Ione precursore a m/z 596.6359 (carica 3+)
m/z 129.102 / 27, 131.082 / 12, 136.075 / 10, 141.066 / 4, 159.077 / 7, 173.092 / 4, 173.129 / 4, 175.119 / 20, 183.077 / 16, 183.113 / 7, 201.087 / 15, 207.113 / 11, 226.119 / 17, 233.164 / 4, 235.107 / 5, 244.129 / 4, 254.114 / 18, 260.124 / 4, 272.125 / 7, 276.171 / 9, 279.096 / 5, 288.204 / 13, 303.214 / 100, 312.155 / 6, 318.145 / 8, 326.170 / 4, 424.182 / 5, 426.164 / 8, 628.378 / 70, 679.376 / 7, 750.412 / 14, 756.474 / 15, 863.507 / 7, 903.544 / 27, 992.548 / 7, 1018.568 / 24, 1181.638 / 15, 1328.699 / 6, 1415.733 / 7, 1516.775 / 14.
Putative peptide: (ac)-ASATSFYDFKPLDKR, 99%
Chemical formula: C82H122N20O25
Calculated monoisotopic mass: 1786.8890 Da
Share of listed intensity explained: 78%
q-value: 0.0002
Measured neutral mass: 1786.886 Da
Fragment annotation:
mz,ion
131.082,int(SA-CO)
136.075,imm. Y
141.066,int(SA-H2O)
159.077,int(SA)
173.092,a2
175.119,y1
183.077,b2-H2O
201.087,b2
207.113,int(SF-CO)
235.107,int(SF)
244.129,a3
254.114,b3-H2O
260.124,int(SAT)
272.125,b3
276.171,int(FK)
279.096,int(YD)
303.214,y2
326.170,int(PLD)
426.164,int(FYD)
628.378,y5
756.474,y6
903.544,y7
1018.568,y8
1181.638,y9
1328.699,y10
1415.733,y11
1516.775,y12

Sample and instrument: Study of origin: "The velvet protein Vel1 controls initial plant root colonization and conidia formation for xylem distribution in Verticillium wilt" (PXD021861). In terms of species, the sample is from Verticillium dahliae JR2. The study characterises the four velvet proteins of the plant-pathogenic fungus Verticillium dahliae (Vel1, Vel2, Vel3, Vos1) in development, secondary metabolism and tomato infection. For the proteomics part, GFP-tagged velvet proteins were affinity-purified from vegetative mycelium with GFP-Trap beads and compared with free GFP and wild-type controls to find interaction partners. Recorded for this sample: strain: JR2; material: mycelium; medium: potato dextrose medium; time: 72 h growth; extract: GFP-Trap affinity pull-down. The protease here was trypsin. The instrument used was Q Exactive HF. Fragments with a clear isotope pattern were recalculated as singly charged ions.